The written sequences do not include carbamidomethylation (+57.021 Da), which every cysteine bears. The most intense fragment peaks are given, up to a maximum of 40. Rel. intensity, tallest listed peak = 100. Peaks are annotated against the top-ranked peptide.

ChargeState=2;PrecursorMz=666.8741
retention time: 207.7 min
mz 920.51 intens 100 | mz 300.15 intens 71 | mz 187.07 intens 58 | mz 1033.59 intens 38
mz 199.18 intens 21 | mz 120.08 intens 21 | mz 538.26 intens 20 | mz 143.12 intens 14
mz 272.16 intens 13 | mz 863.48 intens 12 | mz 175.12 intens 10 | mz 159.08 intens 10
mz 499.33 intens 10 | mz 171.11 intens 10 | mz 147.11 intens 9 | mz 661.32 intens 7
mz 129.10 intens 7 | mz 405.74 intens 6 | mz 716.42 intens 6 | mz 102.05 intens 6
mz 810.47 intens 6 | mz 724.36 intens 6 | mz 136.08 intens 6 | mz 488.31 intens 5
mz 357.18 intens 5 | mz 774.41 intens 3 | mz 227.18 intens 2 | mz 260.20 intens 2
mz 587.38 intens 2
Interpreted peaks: Imm-E (102.05), Imm-F (120.08), y1-H2O (129.10), IG-CO internal (143.12), y1 (147.11), a2 (159.08), IG internal (171.11), b2 (187.07), II-CO internal (199.18), II internal (227.18), y2 (260.20), a3 (272.16), b3 (300.15), y4 (488.31), y5 (587.38), y6 (716.42), y7 (863.48), y8 (920.51), y9 (1033.59)
Ranking:
1) GEIIGFEVDILK 0.99
Calculated mass: 1331.7337 Da; Error: -0.0 ppm; Neutral mass: 1331.734 Da

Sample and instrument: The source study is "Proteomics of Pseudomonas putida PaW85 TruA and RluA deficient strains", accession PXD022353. The sample was obtained from Pseudomonas putida KT2440. Sample details: strain: PaW85 (KT2440 isogenic); material: whole cells; genotype: rluA deletion; medium: M9 glucose + casamino acids; time: mid-log phase. Digestion enzyme: trypsin. The instrument used was LTQ Orbitrap XL.